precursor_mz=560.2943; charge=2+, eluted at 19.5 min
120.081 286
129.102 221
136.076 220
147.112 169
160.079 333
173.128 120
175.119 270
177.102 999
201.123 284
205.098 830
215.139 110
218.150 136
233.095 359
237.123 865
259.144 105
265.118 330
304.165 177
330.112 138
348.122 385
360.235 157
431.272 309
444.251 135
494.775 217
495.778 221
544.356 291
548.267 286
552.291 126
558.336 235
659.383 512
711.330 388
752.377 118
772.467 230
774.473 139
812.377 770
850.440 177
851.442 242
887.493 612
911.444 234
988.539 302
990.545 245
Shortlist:
* MTDLDLAGKR (0.99)
Modifications: none
Chemical formula: C46H82N14O16S
Theoretical neutral mass: 1118.5754 Da
Intensity explained: 39%
Backbone bonds with an ion: 8 of 9
Order not shown by the fragments: G8-K9
Peak labels: y1 (175.119) | a2 (205.098) | b2 (233.095) | b3-H2O (330.112) | b3 (348.122) | y3 (360.235) | y4 (431.272) | y8(2+) (444.251) | y9(2+) (494.775) | y5 (544.356) | y6 (659.383) | y7 (772.467) | y8 (887.493) | y9 (988.539)

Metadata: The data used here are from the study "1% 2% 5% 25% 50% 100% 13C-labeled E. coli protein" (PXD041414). Sample: Escherichia coli. Experimental condition: material: cells; medium: M9 minimal medium with glucose; extract: TCA-acetone protein extract, FASP tryptic digest; treatment: 13C-glucose labelling; dose: 5% 13C atom abundance. Protein digestion was performed with trypsin. Precursors were fragmented using HCD; instrument: Orbitrap Fusion.